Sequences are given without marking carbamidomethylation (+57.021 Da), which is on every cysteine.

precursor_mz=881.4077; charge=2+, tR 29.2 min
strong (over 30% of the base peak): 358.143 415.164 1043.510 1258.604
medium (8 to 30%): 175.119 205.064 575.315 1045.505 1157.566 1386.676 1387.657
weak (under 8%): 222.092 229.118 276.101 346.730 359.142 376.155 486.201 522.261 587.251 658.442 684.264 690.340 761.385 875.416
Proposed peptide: EVM[+15.9949]GATNPANADEGTIR
Certainty: 0.99
Molecular formula: C70H116N22O29S | Calculated mass: 1760.7999 Da | Precursor error: +0.5 ppm | Explained intensity: 88% | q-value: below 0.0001 | From protein: Nucleoside diphosphate kinase (ndk, A1B2U9) | Residues: 88-104 | Measured neutral mass: 1760.801 Da
Matched peaks: 175.119 -> y1 +R | 575.315 -> y5 | 690.340 -> y6 +D | 761.385 -> y7 +A | 875.416 -> y8 +N | 1043.510 -> y10 +PA | 522.261 -> y10++ | 1157.566 -> y11 +N | 1258.604 -> y12 +T | 1386.676 -> y14 +GA | 229.118 -> b2 +EV | 376.155 -> b3 +M[+15.9949] | 358.143 -> b3-H2O | 415.164 -> b4-H2O | 486.201 -> b5-H2O | 587.251 -> b6-H2O | 205.064 -> internal M[+15.9949]G | 276.101 -> internal M[+15.9949]GA

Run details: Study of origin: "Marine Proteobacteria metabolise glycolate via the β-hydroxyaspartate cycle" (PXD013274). organism=Paracoccus denitrificans PD1222. The sample: strain: PD1222; material: cells; time: mid-exponential phase; extract: SDS lysate, tryptic peptides (SP3). Cleaved with trypsin. The instrument in this experiment was Q Exactive.